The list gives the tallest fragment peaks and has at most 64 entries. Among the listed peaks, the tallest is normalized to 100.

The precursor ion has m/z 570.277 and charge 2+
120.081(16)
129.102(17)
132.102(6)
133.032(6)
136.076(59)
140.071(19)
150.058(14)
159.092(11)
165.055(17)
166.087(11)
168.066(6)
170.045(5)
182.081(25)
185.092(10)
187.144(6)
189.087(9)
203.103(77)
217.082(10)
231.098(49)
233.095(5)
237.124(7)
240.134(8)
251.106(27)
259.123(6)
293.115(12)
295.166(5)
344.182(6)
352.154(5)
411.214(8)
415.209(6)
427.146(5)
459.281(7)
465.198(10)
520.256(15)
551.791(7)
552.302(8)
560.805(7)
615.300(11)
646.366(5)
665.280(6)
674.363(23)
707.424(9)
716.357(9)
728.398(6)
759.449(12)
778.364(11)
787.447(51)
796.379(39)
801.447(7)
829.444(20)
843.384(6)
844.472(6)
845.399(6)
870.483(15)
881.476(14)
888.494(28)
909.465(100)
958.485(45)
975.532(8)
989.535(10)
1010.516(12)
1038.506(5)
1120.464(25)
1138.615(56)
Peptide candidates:
1. TEIDEKEYI (confident)
Elemental formula: C50H78N10O20 | Calculated monoisotopic mass: 1138.5394 Da | Intensity explained: 35% | Bonds covered: 7 of 8 | Source protein: Proteasome activator complex subunit 3 (PSME3, P61289) | Residues: 207-215 | Protein's organism: Homo sapiens | Observed mass: 1138.539 Da
Fragment assignments: 132.102 y1; 136.076 imm(Y); 203.103 a2; 231.098 b2; 295.166 y2; 344.182 b3; 552.302 y4; 716.357 b6; 778.364 y6-H2O; 796.379 y6; 845.399 b7; 909.465 y7; 1038.506 y8

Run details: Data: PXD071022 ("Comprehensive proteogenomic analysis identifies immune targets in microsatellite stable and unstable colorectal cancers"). Biological source: Homo sapiens. Sample details: material: primary tumor tissue (sigmoid colon); clinical group: colon adenocarcinoma; extract: HLA class I peptides (W6/32 immunoprecipitation). No protease step here; the peptides were measured undigested. Measured on Orbitrap Ascend.